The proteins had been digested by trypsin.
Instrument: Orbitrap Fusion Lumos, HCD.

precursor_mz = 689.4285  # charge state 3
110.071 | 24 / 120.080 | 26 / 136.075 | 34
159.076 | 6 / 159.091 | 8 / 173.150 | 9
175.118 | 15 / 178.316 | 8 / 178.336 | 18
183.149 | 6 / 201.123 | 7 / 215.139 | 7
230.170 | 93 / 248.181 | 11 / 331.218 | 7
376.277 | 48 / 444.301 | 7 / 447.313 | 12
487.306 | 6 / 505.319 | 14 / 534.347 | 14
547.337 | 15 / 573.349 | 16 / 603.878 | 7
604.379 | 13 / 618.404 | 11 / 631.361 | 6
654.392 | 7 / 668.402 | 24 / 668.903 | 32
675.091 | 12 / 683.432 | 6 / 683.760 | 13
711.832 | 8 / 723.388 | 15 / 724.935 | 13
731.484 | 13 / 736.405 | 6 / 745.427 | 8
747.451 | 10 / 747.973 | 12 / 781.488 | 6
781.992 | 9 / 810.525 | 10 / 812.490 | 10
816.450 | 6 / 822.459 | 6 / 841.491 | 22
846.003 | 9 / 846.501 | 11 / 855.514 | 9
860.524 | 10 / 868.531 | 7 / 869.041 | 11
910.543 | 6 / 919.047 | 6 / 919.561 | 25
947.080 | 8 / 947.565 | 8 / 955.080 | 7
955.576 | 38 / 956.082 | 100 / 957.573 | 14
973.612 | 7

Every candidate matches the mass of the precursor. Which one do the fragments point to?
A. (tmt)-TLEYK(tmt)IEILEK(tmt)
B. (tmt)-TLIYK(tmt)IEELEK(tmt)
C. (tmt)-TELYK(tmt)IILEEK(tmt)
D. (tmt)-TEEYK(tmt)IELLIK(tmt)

A. Count the b and y ions that match: 18 for A, 10 for B, 14 for C and 4 for D.

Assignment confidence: 0.99
What each peak is: 376.277: y1 | 505.319: y2 | 618.404: y3 | 731.484: y4 | 860.524: y5 | 973.612: y6 | 487.306: y6²⁺ | 868.531: y10²⁺ | 331.218: b1 | 444.301: b2 | 573.349: b3 | 736.405: b4 | 547.337: b5²⁺ | 603.878: b6²⁺ | 668.402: b7²⁺ | 724.935: b8²⁺ | 781.488: b9²⁺ | 846.003: b10²⁺ | 683.432: precursor-H2O³⁺ | 683.760: precursor-NH3³⁺ | 136.075: imm. Y | 230.170: whole tag | 668.903: b7²⁺ M+1 | 781.992: b9²⁺ M+1 | 846.501: b10²⁺ M+1